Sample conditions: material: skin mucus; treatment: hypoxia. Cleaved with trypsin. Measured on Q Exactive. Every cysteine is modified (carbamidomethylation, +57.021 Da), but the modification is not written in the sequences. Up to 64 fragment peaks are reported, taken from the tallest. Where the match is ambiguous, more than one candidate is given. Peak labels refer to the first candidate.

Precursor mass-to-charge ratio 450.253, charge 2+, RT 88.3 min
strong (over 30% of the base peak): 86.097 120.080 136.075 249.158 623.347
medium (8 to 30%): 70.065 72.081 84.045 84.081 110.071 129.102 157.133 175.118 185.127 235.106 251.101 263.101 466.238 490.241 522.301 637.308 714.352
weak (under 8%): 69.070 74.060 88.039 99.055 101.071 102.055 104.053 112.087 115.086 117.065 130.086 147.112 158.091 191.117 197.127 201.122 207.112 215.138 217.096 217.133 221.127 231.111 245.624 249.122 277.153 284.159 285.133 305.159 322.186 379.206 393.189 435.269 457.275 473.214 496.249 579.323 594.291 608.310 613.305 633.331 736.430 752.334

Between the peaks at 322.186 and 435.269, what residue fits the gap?
A difference of 113.083 is observed; it matches leucine or isoleucine (L/I), residue mass 113.084.

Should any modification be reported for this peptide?
No, none.

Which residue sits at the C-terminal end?
R = arginine.

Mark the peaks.
74.060 = Imm-T | 86.097 = Imm-L/I | 112.087 = Imm-R-NH3 | 120.080 = Imm-F | 136.075 = Imm-Y | 158.091 = y1-NH3 | 175.118 = y1 | 197.127 = internal LT-H2O | 201.122 = internal SL | 215.138 = internal LT | 249.158 = a2 | 277.153 = b2 | 305.159 = y2-NH3 | 322.186 = y2 | 435.269 = y3 | 522.301 = y4 | 623.347 = y5 | 736.430 = y6

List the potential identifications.
YLTSLFR
Certainty: confident
Another precursor seems to contribute: FDFPSMR (2+, m/z 450.21): 263.101 = b2 | 393.189 = y3 | 490.241 = y4 | 637.308 = y5 | 752.334 = y6